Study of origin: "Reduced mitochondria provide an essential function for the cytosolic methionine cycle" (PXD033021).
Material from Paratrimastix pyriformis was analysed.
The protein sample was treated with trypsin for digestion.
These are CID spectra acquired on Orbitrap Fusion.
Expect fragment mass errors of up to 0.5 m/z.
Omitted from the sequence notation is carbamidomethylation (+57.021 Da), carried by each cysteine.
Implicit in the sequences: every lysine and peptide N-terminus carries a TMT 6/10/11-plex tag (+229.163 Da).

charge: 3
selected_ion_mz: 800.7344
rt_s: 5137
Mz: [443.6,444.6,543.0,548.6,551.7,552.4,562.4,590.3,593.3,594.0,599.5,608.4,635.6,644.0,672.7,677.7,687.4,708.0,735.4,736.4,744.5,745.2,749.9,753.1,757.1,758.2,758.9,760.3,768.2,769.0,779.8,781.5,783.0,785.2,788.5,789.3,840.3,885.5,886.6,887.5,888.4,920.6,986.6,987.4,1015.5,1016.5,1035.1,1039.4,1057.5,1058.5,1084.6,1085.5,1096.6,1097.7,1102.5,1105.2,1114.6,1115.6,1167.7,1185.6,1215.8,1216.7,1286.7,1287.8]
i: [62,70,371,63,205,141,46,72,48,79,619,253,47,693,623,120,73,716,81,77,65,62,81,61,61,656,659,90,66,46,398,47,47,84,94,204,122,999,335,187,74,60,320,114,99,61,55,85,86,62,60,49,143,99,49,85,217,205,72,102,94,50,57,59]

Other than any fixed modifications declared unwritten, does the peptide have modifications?
No modifications to list.

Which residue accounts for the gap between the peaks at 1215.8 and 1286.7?
The observed gap, 70.9, agrees with the residue mass of alanine (A), 71.0.

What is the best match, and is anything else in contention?
QAEEAEQSLAGATPEQDGLAR, 99%

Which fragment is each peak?
y7 at 788.5; y8 at 885.5; y9 at 986.6; y10 at 1057.5; y11 at 1114.6; y12 at 1185.6; y12++ at 593.3; b4 at 687.4; b7 at 1015.5; b8 at 1102.5; b9 at 1215.8; b9++ at 608.4; b10 at 1286.7; b10++ at 644.0; b11++ at 672.7; b12++ at 708.0; y11-H2O at 1096.6; b8-H2O at 1084.6; b13++ or b5 at 758.2; y8 M+1 at 886.6; y9 M+1 at 987.4; b7 M+1 at 1016.5; y10 M+1 at 1058.5; y11-H2O M+1 at 1097.7; b9 M+1 at 1216.7

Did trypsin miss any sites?
None were missed.